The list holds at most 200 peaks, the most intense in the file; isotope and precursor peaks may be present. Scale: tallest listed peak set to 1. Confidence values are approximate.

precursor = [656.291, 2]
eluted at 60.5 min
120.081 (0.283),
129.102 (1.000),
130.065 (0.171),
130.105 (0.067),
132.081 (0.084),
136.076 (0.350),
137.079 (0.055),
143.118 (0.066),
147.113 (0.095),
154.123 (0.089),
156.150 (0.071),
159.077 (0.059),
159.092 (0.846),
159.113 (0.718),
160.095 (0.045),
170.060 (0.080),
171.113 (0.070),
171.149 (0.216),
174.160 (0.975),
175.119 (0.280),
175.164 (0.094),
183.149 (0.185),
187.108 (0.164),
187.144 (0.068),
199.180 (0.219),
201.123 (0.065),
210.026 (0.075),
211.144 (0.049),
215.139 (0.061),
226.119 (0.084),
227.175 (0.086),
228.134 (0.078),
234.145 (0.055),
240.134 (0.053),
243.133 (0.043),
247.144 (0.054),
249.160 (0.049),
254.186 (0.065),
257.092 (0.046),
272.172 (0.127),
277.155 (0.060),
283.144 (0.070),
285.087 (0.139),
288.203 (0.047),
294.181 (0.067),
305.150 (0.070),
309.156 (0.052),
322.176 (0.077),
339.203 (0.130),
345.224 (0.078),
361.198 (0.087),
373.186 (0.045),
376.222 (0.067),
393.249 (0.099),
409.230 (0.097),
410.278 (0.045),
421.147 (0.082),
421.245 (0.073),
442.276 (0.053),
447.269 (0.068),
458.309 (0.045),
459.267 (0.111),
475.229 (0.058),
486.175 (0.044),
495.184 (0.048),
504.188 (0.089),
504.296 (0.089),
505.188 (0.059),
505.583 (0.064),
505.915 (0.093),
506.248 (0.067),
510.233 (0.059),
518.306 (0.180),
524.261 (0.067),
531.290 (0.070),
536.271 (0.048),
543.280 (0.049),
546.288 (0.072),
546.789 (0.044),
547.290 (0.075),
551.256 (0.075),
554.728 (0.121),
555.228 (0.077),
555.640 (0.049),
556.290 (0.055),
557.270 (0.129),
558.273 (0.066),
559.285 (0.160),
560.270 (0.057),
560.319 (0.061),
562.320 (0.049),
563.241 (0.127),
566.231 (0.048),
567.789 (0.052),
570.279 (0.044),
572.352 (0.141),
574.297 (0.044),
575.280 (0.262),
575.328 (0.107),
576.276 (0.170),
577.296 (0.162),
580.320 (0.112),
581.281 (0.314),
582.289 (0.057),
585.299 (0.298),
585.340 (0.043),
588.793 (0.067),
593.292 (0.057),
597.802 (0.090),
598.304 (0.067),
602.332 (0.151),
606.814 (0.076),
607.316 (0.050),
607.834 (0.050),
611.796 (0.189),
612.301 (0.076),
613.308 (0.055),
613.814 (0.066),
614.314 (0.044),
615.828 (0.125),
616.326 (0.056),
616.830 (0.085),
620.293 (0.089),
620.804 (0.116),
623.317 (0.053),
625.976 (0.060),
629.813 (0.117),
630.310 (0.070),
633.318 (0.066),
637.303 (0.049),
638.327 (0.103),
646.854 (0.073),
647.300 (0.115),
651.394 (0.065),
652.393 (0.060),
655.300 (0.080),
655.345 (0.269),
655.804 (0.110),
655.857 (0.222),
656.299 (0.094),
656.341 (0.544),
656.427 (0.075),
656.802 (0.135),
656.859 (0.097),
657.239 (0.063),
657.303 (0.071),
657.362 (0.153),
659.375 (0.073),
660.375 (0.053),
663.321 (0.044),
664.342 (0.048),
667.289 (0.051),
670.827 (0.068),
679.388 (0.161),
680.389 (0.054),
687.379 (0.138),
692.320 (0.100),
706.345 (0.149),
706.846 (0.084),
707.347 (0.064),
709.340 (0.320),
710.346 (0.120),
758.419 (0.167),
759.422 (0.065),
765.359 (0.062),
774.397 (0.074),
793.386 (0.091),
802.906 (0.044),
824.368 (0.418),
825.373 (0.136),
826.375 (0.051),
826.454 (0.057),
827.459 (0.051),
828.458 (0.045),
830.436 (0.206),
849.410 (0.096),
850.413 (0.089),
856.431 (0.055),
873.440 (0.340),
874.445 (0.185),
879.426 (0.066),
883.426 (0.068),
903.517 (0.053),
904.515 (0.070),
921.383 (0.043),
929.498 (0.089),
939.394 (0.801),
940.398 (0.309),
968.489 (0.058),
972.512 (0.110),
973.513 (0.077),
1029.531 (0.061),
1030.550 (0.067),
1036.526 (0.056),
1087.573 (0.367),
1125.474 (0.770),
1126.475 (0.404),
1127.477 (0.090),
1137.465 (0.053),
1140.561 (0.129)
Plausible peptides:
1. SVWDDQGYWR, 99%
PTMs: none; Chemical formula: C60H78N16O18; Calculated mass: 1310.5680 Da; From protein: Mitochondrial peculiar membrane protein 1 (CAALFM_CR03120WA, A0A1D8PSE0); Position in protein: 152-161; Observed mass: 1310.567 Da; Residues whose order the peaks leave open: S1-V2
What each peak is: Y immonium 136.076, Y immonium M+1 137.079, W immonium 159.092, a2 159.113, W immonium M+1 160.095, y1 175.119, b2 187.108, y2 361.198, b3 373.186, y3-H2O 506.248, y3 524.261, y8-NH3++ 554.728, y8-NH3++ M+1 555.228, y8++ 563.241, y4 581.281, y4 M+1 582.289, y5-NH3 692.320, y5 709.340, y5 M+1 710.346, y6 824.368, y6 M+1 825.373, y6 M+2 826.375, y7-H2O 921.383, y7 939.394, y7 M+1 940.398, y8 1125.474, y8 M+1 1126.475, y8 M+2 1127.477, b9 1137.465

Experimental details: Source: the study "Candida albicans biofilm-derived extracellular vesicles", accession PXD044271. The sample derives from Candida albicans. Conditions of this sample: strain: SC5314; material: biofilm-derived extracellular vesicles; medium: RPMI 1640 with HEPES; time: 48 h biofilm growth. Digest: trypsin. The spectra were recorded on Q Exactive HF.